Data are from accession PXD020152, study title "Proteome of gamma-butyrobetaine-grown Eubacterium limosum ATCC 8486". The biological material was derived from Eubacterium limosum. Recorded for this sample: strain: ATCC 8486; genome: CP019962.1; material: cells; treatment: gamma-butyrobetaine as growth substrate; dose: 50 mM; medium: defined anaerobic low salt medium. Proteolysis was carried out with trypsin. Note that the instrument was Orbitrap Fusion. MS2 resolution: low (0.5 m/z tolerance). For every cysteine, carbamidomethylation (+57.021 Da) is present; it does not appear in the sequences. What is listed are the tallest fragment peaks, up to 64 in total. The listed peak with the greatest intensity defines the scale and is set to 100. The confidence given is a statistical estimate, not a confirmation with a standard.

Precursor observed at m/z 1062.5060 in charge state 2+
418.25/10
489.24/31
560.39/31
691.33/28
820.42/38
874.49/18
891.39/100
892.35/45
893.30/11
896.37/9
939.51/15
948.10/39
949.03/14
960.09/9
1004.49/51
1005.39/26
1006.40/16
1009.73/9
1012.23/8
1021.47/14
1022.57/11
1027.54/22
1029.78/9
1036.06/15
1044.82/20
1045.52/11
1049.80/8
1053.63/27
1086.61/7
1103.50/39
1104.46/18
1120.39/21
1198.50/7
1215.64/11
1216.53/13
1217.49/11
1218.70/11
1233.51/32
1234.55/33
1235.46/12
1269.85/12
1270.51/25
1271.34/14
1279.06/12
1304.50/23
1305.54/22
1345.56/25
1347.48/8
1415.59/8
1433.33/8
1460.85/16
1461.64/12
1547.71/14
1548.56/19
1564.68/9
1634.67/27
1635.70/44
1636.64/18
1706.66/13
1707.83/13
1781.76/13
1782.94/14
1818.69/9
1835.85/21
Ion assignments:
y3	418.25
y4	489.24
y5	560.39
y6	691.33
y7	820.42
y8	891.39
y8 M+1	892.35
y17^2	948.10
y9	1004.49
y9 M+1	1005.39
y18^2	1012.23
b9	1021.47
b9 M+1	1022.57
parent-H2O^2	1053.63
y10-NH3	1086.61
y10	1103.50
y10 M+1	1104.46
b10	1120.39
b11-H2O	1215.64
b11-NH3	1216.53
b11-NH3 M+1	1217.49
b11	1233.51
b12	1304.50
b12 M+1	1305.54
y12	1345.56
b13-H2O	1415.59
y14	1547.71
b14	1564.68
y15	1634.67
b15	1635.70
b15 M+1	1636.64
b16	1706.66
b16 M+1	1707.83
y16	1781.76
y16 M+1	1782.94
b17	1835.85
Match: TQIFSSDNQVIAEMAAENR
Conf.: 0.99
Alternatives: none found
PTMs: none
Elemental formula: C88H142N26O33S
Calculated monoisotopic mass: 2122.9953 Da
Precursor mass error: +1.0 ppm
Explained intensity: 69%
Cleavages seen: 15 of 18
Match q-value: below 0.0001